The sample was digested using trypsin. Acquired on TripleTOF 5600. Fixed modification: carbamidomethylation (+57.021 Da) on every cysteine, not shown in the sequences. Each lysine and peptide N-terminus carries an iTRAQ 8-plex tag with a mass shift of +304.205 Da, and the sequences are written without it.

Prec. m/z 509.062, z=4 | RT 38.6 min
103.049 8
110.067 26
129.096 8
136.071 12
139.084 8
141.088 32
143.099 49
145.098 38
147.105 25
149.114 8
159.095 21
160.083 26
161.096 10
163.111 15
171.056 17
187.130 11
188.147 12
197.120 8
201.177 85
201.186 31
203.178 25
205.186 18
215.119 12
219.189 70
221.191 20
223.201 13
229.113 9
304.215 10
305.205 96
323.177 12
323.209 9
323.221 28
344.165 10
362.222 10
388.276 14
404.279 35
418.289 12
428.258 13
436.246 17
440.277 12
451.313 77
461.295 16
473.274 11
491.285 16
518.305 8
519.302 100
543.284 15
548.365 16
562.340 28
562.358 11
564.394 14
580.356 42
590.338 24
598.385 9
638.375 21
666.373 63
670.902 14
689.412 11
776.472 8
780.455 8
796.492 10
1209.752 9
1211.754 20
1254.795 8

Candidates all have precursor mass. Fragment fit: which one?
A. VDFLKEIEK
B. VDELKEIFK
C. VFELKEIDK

Answer: A
In terms of matched b and y ions, the counts are 7 for A, 4 for B and 2 for C.

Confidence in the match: 0.99
Assignments: b1 = 404.28, y1 = 451.31, b2 = 519.30, y2-18 = 562.34, y2 = 580.36, a3 = 638.38, b3 = 666.37, b6^2 = 670.90, b5 = 1211.75